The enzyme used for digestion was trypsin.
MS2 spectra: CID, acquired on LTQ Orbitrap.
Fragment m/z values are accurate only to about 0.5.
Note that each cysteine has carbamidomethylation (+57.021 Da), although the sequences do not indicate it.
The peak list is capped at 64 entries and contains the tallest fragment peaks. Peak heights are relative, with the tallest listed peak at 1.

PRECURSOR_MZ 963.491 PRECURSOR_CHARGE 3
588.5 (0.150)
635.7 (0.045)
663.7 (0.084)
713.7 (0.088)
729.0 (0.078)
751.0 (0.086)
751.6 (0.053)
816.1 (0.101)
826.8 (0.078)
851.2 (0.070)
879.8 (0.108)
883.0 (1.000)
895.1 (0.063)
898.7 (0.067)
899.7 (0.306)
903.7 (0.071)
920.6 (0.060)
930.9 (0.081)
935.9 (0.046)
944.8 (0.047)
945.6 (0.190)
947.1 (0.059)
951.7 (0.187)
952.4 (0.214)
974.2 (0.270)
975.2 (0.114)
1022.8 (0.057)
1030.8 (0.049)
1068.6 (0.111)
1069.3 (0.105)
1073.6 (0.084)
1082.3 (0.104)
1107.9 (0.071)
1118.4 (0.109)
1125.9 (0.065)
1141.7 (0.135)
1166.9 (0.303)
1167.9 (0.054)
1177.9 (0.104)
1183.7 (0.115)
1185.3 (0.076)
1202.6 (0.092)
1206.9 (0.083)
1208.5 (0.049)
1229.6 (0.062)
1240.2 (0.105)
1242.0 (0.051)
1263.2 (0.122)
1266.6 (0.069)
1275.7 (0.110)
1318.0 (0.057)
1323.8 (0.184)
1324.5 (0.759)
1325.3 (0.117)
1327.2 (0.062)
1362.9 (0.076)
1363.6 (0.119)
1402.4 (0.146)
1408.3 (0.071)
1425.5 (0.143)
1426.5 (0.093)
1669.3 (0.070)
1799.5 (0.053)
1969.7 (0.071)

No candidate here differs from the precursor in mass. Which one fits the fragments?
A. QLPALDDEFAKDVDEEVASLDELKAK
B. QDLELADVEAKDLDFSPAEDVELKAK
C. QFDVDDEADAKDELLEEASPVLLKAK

A = QLPALDDEFAKDVDEEVASLDELKAK.

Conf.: near certain
Annotation: 883.0 is y24+++, 1324.5 is y24++, 899.7 is b16-H2O++, 588.5 is y5, 1263.2 is b23-H2O++, 1183.7 is y21++, 1068.6 is y19++, 1275.7 is y23++, 1240.2 is y22++, 1202.6 is y11, 1073.6 is y10, 1206.9 is b22-H2O++ or b22-NH3++, 930.9 is y17++, 903.7 is y8, 1266.6 is y23-H2O++, 895.1 is y16++, 1327.2 is b24-H2O++